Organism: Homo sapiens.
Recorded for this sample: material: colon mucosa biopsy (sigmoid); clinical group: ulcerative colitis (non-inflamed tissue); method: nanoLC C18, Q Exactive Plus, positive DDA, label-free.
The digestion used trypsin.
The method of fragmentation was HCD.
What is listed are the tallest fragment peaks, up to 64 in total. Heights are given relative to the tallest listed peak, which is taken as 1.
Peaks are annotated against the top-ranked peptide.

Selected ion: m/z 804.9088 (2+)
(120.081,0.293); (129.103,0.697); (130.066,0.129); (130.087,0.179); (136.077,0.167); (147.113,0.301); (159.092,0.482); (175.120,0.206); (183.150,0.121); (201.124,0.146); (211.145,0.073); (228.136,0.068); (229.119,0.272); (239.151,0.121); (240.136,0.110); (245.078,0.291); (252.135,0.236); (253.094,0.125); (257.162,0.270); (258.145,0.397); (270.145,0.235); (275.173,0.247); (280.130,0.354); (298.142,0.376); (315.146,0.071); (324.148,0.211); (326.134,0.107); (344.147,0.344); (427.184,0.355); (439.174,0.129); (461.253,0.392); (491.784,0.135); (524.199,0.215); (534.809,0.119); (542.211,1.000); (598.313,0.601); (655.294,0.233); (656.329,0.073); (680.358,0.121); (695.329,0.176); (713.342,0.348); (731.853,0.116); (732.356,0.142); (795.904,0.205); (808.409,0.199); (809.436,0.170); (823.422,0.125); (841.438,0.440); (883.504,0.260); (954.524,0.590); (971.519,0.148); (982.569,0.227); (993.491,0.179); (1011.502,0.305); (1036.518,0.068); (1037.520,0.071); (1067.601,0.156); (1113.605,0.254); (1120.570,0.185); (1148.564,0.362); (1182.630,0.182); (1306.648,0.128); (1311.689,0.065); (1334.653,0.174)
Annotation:
| m/z | ion |
|---|---|
| 147.11 | y1 +K |
| 275.17 | y2 +Q |
| 461.25 | y3 +W |
| 598.31 | y4 +H |
| 713.34 | y5 +D |
| 841.44 | y6 +K |
| 954.52 | y7 +L |
| 1067.60 | y8 +I |
| 1182.63 | y9 +D |
| 1311.69 | y10 +E |
| 656.33 | y10²⁺ |
| 298.14 | b3 +[Gln->pyro-Glu]-QSV |
| 427.18 | b4 +E |
| 542.21 | b5 +D |
| 655.29 | b6 +I |
| 1011.50 | b9 +LKD |
| 1148.56 | b10 +H |
| 1334.65 | b11 +W |
| 731.85 | b12²⁺ +Q |
| 129.10 | y1-H2O |
| 130.09 | y1-NH3 |
| 257.16 | y2-H2O |
| 258.15 | y2-NH3 |
| 695.33 | y5-H2O |
| 823.42 | y6-H2O |
| 280.13 | b3-H2O |
| 524.20 | b5-H2O |
| 993.49 | b9-H2O |
| 270.15 | a3 |
| 1120.57 | a10 |
| 1306.65 | a11 |
| 795.90 | p-H2O²⁺ |
| 201.12 | int. VE-CO |
| 229.12 | int. VE |
| 245.08 | int. ED |
| 253.09 | int. DH |
| 315.15 | int. WQ |
| 324.15 | int. HW |
| 326.13 | int. VED-H2O |
| 344.15 | int. VED |
| 439.17 | int. DHW |
| 159.09 | imm W |
| 732.36 | b12²⁺ isotope |
Proposed peptide: [Gln->pyro-Glu]-QSVEDILKDHWQK
Match probability: 99%
Modified residues: cyclisation to pyroglutamate on the N-terminus; Elemental formula: C72H109N19O23; Theoretical neutral mass: 1607.7944 Da; Precursor mass error: +5.4 ppm; Matched intensity: 78%; Neutral mass: 1607.803 Da